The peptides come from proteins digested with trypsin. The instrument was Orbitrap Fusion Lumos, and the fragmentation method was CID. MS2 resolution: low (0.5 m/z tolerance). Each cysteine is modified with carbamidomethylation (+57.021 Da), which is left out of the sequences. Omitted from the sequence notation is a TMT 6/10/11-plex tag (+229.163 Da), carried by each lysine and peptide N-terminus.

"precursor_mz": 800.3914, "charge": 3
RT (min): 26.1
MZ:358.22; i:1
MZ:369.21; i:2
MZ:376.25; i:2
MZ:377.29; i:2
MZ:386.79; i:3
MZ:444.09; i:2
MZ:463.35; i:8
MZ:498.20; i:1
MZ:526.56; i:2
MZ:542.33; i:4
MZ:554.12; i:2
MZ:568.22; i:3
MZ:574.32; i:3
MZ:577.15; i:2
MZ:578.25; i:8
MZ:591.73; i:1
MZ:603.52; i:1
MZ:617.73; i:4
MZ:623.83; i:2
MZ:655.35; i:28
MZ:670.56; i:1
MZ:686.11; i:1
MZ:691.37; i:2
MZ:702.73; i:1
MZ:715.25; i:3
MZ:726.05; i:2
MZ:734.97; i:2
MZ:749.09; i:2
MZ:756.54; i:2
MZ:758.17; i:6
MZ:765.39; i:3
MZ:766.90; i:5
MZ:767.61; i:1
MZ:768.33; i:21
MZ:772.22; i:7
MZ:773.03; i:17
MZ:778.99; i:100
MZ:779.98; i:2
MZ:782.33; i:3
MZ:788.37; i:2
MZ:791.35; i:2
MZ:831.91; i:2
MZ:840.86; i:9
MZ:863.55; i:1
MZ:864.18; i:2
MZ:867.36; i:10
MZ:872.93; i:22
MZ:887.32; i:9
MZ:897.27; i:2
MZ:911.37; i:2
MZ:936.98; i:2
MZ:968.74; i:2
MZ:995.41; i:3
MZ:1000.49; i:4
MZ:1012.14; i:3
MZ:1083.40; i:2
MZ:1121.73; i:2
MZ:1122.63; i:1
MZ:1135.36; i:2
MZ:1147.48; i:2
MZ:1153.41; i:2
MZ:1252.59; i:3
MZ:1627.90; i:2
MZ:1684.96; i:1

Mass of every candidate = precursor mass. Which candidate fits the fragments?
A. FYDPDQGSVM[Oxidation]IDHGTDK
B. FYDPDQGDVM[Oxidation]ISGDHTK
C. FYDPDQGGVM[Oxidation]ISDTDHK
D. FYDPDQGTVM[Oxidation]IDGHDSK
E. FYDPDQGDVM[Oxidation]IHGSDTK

The answer is D.

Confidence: 99%
Interpreted peaks:
- 386.79: y5^2
- 463.35: y2
- 568.22: b8-18^2
- 574.32: y8^2
- 577.15: b8^2
- 578.25: y3
- 617.73: b9-18^2
- 655.35: b3
- 715.25: y4
- 766.90: y12^2
- 772.22: y5
- 867.36: b5
- 872.93: y14^2
- 887.32: y6
- 911.37: b14^2
- 968.74: b15^2
- 995.41: b6
- 1000.49: y7
- 1012.14: y16^2
- 1147.48: y8
- 1153.41: b8
- 1252.59: b9